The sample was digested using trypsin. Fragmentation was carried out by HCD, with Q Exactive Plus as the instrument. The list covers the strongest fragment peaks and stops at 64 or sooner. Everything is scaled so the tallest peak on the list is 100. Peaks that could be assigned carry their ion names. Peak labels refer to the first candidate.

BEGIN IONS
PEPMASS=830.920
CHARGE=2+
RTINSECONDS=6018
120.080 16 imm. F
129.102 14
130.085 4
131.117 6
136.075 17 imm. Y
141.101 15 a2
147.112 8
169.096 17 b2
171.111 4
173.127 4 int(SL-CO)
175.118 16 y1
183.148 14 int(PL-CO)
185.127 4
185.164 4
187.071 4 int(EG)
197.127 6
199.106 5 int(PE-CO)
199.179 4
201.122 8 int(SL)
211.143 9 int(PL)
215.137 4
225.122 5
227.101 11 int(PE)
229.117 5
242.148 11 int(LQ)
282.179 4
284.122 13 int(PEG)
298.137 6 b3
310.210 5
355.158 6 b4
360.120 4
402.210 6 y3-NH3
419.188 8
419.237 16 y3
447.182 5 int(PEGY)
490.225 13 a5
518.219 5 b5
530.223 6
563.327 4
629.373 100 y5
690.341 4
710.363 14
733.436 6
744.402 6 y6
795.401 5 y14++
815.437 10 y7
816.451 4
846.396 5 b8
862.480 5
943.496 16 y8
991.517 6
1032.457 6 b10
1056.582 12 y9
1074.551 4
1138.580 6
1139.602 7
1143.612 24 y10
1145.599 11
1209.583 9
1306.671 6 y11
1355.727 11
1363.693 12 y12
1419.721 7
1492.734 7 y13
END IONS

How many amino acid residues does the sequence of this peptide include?
15 residues in total.

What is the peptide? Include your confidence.
* APEGYSLQADPLPFR [very strong, 99%]

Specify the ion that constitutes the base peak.
You are looking at y5 at m/z 629.373, which corresponds to the last 5 residues (PLPFR), charge 1+.

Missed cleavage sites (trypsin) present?
None.